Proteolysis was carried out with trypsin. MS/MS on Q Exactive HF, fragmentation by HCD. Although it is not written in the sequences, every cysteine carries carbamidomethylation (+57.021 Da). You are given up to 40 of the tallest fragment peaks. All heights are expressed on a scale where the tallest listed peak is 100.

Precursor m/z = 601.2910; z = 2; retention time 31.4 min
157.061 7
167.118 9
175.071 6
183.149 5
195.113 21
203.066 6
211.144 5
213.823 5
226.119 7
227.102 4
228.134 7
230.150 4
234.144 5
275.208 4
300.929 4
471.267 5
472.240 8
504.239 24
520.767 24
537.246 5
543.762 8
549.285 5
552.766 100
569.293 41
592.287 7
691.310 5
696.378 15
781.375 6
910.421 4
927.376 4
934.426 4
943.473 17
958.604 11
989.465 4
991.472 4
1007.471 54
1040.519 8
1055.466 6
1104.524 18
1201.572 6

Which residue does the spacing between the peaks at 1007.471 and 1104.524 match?
Gap: 97.053 | Match: proline (P) | Residue mass: 97.053

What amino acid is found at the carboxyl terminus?
K (lysine).

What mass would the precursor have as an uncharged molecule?
Take the m/z, subtract 1.00728, multiply what remains by 2, and you get 1200.567 Da.

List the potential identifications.
* PPPEEEM(+15.99)TKK | 0.99

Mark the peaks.
y9 2+: 552.77
y8: 1007.47
p-CH4SO 2+: 569.29
y8 2+: 504.24
y9-CH4SO 2+: 520.77
b2: 195.11
y9: 1104.52
y8-CH4SO: 943.47
a2: 167.12
y9-H2O 2+: 543.76
y8-CH4SO 2+: 472.24
y9-CH4SO: 1040.52
p-H2O 2+: 592.29
y6: 781.38
p: 1201.57
b9: 1055.47
int. TK: 230.15
b9-CH4SO: 991.47
y8-H2O: 989.47
int. PE: 227.10
y7: 910.42
b8: 927.38
y2: 275.21

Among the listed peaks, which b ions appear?
b2, b8 and b9.

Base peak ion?
m/z 552.766 is assigned as y9 2+, that is, the last 9 residues (PPEEEMTKK), charge 2+.

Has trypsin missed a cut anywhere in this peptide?
Missed cleavages: 1; C-terminal to K9.